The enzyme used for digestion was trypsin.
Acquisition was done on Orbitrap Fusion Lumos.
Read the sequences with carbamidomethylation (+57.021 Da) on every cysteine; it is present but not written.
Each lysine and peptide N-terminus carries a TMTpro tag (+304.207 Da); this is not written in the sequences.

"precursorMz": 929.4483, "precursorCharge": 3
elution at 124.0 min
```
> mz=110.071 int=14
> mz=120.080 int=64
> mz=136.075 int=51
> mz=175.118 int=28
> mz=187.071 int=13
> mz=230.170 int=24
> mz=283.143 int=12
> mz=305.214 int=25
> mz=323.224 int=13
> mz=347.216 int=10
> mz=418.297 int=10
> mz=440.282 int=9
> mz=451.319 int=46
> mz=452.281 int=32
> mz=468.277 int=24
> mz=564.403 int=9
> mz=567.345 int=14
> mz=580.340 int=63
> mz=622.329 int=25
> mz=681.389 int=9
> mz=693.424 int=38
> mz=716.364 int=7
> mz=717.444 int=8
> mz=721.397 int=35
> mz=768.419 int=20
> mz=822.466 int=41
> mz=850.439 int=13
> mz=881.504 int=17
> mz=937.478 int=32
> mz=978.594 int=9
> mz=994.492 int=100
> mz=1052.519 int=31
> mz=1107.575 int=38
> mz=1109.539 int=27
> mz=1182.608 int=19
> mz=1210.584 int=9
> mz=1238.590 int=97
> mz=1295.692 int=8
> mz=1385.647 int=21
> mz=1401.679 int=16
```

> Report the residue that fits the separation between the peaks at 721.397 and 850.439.
The step is 129.042; glutamate (E) has residue mass 129.043 and matches it.

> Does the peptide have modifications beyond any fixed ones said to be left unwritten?
Modifications to report: none.

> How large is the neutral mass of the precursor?
2785.323 Da, obtained as 3 × (m/z − 1.00728).

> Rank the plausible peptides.
FQLEDDGEFYMIGSEVGNYLR
Match confidence: high, 99%
Alternative assignments: -

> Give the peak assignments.
y9	994.492
b8	1238.590
imm(F)	120.080
b2	580.340
imm(Y)	136.075
b4	822.466
y10	1107.575
b3	693.424
y6	721.397
b1	452.281
b6	1052.519
y1	175.118
b7	1109.539
whole tag	305.214
y5	622.329
b9	1385.647
y12	1401.679
internal GE	187.071
y7	850.439
a8	1210.584

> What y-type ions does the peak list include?
y1, y5, y6, y7, y9, y10 and y12.

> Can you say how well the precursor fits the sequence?
Using the theoretical m/z of 929.4483, one obtains an error of 0.0 ppm.